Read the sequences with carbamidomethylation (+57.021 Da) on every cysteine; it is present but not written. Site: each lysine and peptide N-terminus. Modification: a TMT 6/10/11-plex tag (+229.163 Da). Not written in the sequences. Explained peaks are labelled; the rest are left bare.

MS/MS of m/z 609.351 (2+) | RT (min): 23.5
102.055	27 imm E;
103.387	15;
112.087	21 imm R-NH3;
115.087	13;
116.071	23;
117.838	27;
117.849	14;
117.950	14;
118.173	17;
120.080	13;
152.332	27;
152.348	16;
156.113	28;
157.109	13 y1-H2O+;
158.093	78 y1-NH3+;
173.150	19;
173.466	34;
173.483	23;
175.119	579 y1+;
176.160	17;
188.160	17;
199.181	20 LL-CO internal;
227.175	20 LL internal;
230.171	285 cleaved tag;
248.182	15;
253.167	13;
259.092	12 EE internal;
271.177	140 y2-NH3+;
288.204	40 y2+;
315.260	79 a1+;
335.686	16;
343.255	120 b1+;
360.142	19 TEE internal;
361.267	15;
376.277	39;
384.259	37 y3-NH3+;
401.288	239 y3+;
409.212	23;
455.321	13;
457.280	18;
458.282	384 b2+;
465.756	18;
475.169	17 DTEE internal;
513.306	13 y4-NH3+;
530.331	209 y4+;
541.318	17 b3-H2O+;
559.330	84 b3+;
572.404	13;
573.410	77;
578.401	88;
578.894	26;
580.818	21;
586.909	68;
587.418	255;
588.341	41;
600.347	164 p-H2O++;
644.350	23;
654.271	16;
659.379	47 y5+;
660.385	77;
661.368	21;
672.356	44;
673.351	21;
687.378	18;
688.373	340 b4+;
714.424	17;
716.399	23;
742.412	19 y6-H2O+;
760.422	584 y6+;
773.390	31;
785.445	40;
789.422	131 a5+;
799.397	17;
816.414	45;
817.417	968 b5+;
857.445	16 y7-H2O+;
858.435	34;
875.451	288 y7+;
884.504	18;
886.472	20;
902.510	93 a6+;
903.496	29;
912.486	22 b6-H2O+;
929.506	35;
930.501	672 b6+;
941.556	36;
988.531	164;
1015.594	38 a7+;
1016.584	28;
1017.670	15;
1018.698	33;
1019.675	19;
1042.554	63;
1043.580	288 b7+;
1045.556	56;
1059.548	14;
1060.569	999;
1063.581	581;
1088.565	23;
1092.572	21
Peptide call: LDTEELLR (99%)
Mods: only the fixed ones
Share of listed intensity explained: 63%
Measured neutral mass: 1216.687 Da
Residues the ladder does not order: none

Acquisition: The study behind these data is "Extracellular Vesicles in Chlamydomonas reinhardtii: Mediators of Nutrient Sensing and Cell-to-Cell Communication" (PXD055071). The sample originates from Chlamydomonas reinhardtii. Sample conditions: material: extracellular vesicles from culture medium. The proteins underwent trypsin digestion. Recorded with HCD fragmentation (instrument: Orbitrap Fusion).